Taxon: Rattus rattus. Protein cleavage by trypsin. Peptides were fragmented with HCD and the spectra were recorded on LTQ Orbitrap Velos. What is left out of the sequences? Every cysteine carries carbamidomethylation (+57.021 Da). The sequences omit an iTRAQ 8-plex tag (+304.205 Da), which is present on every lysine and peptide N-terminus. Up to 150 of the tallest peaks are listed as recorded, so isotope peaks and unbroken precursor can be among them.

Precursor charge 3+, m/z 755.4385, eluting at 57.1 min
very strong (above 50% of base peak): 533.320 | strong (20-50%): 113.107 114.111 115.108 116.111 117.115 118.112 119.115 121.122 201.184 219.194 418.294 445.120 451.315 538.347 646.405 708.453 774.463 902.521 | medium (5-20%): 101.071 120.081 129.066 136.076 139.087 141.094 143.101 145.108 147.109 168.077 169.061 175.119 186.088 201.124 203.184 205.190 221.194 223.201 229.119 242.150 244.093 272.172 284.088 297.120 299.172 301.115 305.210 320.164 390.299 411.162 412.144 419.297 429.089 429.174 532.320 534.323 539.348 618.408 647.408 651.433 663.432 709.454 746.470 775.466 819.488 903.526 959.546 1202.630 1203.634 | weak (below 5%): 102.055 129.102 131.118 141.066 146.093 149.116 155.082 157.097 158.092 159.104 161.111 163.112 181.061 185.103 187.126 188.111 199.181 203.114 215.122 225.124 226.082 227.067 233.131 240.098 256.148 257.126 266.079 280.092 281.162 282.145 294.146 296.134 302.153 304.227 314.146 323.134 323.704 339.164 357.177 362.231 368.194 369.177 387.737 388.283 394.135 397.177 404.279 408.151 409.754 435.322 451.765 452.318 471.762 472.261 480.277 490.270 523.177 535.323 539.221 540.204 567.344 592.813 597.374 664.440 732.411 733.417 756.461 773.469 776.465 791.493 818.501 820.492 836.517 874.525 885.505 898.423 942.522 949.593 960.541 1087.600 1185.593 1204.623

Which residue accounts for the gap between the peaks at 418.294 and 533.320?
It works out to 115.026, which fits aspartate (D) (residue mass 115.027).

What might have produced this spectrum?
  LDLQQGQDLLQGLSK (secure, 99%)

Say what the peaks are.
101.071 → immonium Q
113.107 → reporter
114.111 → reporter
115.108 → reporter
116.111 → reporter
117.115 → reporter
118.112 → reporter
119.115 → reporter
121.122 → reporter
158.092 → int. QG-CO
186.088 → int. QG
201.124 → int. LS
229.119 → int. DL
242.150 → int. LQ
244.093 → int. QD
257.126 → int. QQ
299.172 → int. LQG
301.115 → int. GQD
305.210 → whole tag
314.146 → int. QQG
357.177 → int. DLQ
390.299 → a1
409.754 → y5-H2O++
418.294 → b1
419.297 → b1 isotope
429.174 → int. QGQD
451.315 → y1
452.318 → y1 isotope
533.320 → b2
534.323 → b2 isotope
535.323 → b2 2nd isotope
538.347 → y2
539.348 → y2 isotope
618.408 → a3
646.405 → b3
647.408 → b3 isotope
651.433 → y3
708.453 → y4
709.454 → y4 isotope
746.470 → a4
774.463 → b4
775.466 → b4 isotope
776.465 → b4 2nd isotope
818.501 → y5-H2O
819.488 → y5-NH3
820.492 → y5-NH3 isotope
836.517 → y5
874.525 → a5
885.505 → b5-NH3
902.521 → b5
903.526 → b5 isotope
942.522 → b6-NH3
949.593 → y6
959.546 → b6
960.541 → b6 isotope
1087.600 → b7
1185.593 → b8-NH3
1202.630 → b8
1203.634 → b8 isotope
1204.623 → b8 2nd isotope